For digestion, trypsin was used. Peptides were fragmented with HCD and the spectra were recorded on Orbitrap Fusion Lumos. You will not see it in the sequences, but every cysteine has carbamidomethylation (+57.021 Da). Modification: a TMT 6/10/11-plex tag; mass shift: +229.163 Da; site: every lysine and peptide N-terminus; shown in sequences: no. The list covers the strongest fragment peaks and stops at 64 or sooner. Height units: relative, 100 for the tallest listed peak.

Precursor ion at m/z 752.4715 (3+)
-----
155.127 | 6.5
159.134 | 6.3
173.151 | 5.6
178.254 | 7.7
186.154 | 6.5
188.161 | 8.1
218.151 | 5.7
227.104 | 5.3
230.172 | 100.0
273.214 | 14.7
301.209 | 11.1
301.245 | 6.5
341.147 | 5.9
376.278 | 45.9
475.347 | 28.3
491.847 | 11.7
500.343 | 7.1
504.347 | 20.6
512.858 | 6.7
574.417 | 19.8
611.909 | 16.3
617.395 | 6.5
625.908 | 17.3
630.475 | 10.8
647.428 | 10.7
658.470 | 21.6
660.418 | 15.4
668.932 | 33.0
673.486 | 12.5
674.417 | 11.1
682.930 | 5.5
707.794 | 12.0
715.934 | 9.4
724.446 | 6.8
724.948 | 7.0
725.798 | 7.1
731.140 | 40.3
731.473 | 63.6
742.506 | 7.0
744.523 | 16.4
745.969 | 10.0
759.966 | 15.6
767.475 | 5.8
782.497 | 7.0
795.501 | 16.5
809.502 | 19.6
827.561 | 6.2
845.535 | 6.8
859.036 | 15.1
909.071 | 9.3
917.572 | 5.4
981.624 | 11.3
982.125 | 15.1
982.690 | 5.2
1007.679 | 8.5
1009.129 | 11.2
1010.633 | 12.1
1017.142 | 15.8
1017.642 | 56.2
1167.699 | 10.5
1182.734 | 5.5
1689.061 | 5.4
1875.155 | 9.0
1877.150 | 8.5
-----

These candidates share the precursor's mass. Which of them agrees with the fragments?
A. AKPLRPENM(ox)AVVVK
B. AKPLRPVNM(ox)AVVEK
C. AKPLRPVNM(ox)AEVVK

Final answer: A, AKPLRPENM(ox)AVVVK.

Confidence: 0.99
Assigned peaks: 230.172 -> tag ion | 273.214 -> a(1) | 301.209 -> b(1) | 341.147 -> int PEN | 376.278 -> y(1) | 475.347 -> y(2) | 504.347 -> b(5)-NH3++ | 512.858 -> b(5)++ | 574.417 -> y(3) | 617.395 -> b(7)-NH3++ | 625.908 -> b(7)++ | 630.475 -> a(2) | 658.470 -> b(2) | 673.486 -> y(4) | 674.417 -> b(8)-NH3++ | 682.930 -> b(8)++ | 731.140 -> prec-CH4SO+++ | 731.473 -> prec-CH4SO+++ M+1 | 744.523 -> y(5) | 827.561 -> y(6)-CH4SO | 1007.679 -> b(5)-NH3 | 1167.699 -> y(9)-CH4SO